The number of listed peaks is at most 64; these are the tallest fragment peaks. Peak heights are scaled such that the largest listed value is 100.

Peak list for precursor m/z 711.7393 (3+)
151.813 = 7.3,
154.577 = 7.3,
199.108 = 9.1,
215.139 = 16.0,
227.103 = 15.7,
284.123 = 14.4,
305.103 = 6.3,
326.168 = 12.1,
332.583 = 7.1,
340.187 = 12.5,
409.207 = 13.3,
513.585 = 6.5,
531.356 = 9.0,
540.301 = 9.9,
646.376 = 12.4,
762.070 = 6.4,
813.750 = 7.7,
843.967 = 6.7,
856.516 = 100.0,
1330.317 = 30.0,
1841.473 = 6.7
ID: ELPEISIPDAVLPLDLSLAK
Conf.: toss-up
Precursor neutral mass: 2132.196 Da
Peak assignments:
856.52 → y8
215.14 → a2
227.10 → int PE
284.12 → int PDA
340.19 → b3
646.38 → y6
326.17 → int IPD
540.30 → int PEISI
199.11 → int PE-28
531.36 → y5

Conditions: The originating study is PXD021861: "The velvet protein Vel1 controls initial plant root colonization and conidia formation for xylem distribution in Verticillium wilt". organism=Verticillium dahliae JR2. The peptides come from proteins digested with trypsin. Measurements were performed with Q Exactive HF as the instrument. Multiply charged fragments may be listed at their singly charged m/z, since the data were charge-deconvoluted.